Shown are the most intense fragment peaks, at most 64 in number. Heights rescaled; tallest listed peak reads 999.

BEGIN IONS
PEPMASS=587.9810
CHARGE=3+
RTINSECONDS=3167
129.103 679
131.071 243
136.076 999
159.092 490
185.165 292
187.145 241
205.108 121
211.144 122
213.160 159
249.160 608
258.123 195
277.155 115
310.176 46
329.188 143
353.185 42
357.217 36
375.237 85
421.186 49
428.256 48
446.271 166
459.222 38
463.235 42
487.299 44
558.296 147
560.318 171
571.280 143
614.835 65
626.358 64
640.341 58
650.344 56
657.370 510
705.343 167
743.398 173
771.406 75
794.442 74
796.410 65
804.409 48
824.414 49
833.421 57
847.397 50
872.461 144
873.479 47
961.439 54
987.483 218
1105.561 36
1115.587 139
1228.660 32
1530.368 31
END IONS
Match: LYWAIKDTNPNASIR (99%)
Mods: none
Chemical formula: C80H124N22O23
Calculated mass: 1760.9210 Da
Error: +0.1 ppm
Share of listed intensity explained: 63%
Backbone bonds with an ion: 11 of 14
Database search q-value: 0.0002
Protein: Phosphatidylinositol 3- and 4-kinase, putative (PF3D7_0311300, O77353)
Residues: 112-126
Observed mass: 1760.921 Da
Annotated peaks: imm(Y) 136.08; a2 249.16; y6 657.37; imm(W) 159.09; y9 987.48; int WA 258.12; y13^2 743.40; y5 560.32; y4 446.27; y10^2 558.30; y8 872.46; y6^2 329.19; y10 1115.59; b2 277.16; y3 375.24; y7 771.41; y11^2 614.84; y6-NH3 640.34; y12^2 650.34; int YWA 421.19; y4-H2O 428.26; b3 463.24; int KDTN 459.22; b9 1105.56; y11 1228.66

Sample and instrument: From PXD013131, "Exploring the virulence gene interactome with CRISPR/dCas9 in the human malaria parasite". Origin (species): Plasmodium falciparum 3D7. Formaldehyde cross-linked ring-stage parasites, nuclear chromatin sonicated, anti-HA immunoprecipitation of dCas9-3HA, on-bead trypsin/LysC digestion, C18 StageTip desalting; nanoLC-MS/MS data-dependent label-free on Q Exactive HF-X. Digested with trypsin. MS/MS on Q Exactive HF-X, fragmentation by HCD.